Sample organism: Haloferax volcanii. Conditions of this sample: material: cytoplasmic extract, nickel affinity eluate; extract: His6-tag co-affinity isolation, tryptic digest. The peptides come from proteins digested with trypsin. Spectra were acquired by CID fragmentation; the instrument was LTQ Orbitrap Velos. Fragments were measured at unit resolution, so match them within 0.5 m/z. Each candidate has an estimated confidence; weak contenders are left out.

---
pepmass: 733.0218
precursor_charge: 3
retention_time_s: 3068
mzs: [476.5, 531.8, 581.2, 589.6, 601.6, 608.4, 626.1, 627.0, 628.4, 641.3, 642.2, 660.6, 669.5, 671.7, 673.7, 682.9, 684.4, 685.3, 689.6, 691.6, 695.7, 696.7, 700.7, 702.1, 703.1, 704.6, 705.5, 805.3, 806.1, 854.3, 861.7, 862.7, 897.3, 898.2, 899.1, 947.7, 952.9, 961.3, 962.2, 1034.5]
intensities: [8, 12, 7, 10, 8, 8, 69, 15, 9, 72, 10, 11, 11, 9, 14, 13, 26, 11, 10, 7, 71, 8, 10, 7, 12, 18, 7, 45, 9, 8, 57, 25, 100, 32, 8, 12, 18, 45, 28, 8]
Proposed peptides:
#1 IYKALNEDGRMSDTELGER - 99%
Mods: none | Elemental formula: C91H149N27O34S | Explained intensity: 60% | Bonds covered: 8 of 18 | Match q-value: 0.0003 | Protein: Lrp/AsnC family transcriptional regulator (JK351_17830, A0A8T5C575) | Organism: Haloferax volcanii | Measured neutral mass: 2196.044 Da | Order taken from the database: N6-D8, G9-R10, M11-D13, T14-R19
Peaks accounted for: 476.5 [b_4], 581.2 [b_10^2], 589.6 [b_5], 626.1 [y_11^2], 641.3 [y_17^3], 695.7 [y_18^3], 704.6 [y_6], 705.5 [y_6+i], 805.3 [y_14^2], 861.7 [y_15^2], 897.3 [y_16^2], 947.7 [b_8 or b_17^2], 961.3 [y_17^2]